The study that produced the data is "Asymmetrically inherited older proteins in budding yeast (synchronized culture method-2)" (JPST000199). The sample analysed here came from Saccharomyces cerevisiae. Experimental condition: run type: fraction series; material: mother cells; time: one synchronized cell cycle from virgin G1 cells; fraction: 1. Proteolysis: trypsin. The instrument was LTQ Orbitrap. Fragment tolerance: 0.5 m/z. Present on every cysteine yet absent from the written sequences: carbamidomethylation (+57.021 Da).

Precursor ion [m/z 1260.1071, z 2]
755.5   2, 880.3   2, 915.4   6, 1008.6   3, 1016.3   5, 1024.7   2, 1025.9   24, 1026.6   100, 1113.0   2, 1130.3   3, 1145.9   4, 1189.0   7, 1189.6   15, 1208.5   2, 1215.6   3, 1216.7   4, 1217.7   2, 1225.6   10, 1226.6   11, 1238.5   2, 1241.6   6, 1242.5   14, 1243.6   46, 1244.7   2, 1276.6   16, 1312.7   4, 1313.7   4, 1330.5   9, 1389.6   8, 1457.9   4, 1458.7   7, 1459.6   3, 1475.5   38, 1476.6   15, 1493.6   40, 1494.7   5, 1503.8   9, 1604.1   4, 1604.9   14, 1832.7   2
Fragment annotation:
y7: 755.5
b8: 915.4
y10-H2O: 1008.6
b9: 1016.3
y10: 1026.6
b10: 1130.3
y11: 1189.6
a11: 1215.6
b11-H2O: 1225.6
b11-NH3: 1226.6
b11: 1243.6
b11 iso1: 1244.7
y12: 1276.6
b12-H2O: 1312.7
b12: 1330.5
y13: 1389.6
b13-H2O: 1475.5
b13-H2O iso1: 1476.6
b13: 1493.6
b13 iso1: 1494.7
y14: 1503.8
y15: 1604.9
Sequences that fit:
1) DISNQEDITNISYPSSSDSVLTK(+6) (confidence 90%)
PTMs: a heavy SILAC label on K23
Theoretical neutral mass: 2518.2018 Da
Precursor mass error: -0.9 ppm
Share of listed intensity explained: 79%
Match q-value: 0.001
Organism: Saccharomyces cerevisiae
Measured neutral mass: 2518.200 Da